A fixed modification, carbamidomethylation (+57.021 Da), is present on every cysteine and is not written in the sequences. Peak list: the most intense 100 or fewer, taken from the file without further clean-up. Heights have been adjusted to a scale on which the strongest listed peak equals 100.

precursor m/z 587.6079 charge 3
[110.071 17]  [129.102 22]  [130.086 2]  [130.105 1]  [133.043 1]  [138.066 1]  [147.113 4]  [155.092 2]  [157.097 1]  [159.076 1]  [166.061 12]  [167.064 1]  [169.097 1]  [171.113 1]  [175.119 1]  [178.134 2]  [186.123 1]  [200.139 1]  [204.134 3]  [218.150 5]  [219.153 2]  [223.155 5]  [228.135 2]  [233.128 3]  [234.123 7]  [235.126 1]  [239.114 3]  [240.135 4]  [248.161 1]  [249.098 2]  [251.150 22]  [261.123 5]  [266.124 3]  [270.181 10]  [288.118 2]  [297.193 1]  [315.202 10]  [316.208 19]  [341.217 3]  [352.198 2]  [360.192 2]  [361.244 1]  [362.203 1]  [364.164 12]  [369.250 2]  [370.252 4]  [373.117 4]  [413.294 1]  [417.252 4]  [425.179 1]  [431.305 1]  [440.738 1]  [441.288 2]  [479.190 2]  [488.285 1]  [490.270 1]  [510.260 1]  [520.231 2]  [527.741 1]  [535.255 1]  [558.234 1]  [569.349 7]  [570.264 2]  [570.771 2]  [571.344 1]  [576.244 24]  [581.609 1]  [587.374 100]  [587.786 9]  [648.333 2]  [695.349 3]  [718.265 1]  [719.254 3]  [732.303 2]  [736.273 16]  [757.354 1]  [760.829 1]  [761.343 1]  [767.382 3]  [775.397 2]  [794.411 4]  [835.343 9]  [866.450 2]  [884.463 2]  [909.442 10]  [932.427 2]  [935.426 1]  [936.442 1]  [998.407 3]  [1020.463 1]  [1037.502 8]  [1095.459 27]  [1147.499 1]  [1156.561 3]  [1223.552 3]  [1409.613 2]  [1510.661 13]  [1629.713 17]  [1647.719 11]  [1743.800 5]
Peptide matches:
- IHTGEKPYVCPDCGK	0.99
Chemical formula: C75H117N21O24S2
Calculated mass: 1759.8022 Da
Intensity explained: 48%
Measured neutral mass: 1759.802 Da
Stretches of unproven order: G4-E5
Annotation: y1 at 147.11, y2 at 204.13, y3 at 364.16, y4 at 479.19, y5 at 576.24, y6 at 736.27, y7 at 835.34, y8 at 998.41, y9 at 1095.46, y10 at 1223.55, y12 at 1409.61, y13 at 1510.66, y14 at 1647.72, b2 at 251.15, b3 at 352.20, y1-H2O at 129.10, y1-NH3 at 130.09, y2-H2O at 186.12, y5-H2O at 558.23, y6-H2O at 718.27, y6-NH3 at 719.25, y14-H2O at 1629.71, b8-NH3 at 909.44, a2 at 223.16, precursor-H2O(3+) at 581.61, int TG at 159.08, int PY-CO at 233.13, int HT at 239.11, int PY at 261.12, int TGE at 288.12, int PYV at 360.19, int CPD at 373.12, int HTGE at 425.18, int KPYV at 488.29, int PYVCPD at 732.30, Imm-H at 110.07, Imm-C(cam) at 133.04, y1-H2O isotope at 130.11

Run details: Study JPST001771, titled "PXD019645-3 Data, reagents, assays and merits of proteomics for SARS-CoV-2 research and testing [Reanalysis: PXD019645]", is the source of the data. The sample: material: cells. Protease used: trypsin. MS used: Orbitrap Fusion Lumos.